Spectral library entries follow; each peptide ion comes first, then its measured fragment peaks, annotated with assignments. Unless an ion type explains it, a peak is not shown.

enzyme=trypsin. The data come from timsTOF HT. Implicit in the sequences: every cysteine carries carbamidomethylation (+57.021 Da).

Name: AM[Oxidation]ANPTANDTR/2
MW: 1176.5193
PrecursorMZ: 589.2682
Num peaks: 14
276.17 57 y2
290.12 45 b3
387.69 70 y7 2+
404.16 175 b4
505.24 70 y4
576.28 100 y5
580.75 134 p-NH3 2+
677.33 169 y6
756.36 59 y7-H2O
774.37 999 y7
870.41 41 y8-H2O
888.42 323 y8
902.37 54 b9
959.46 538 y9
Confidence: confident, 99%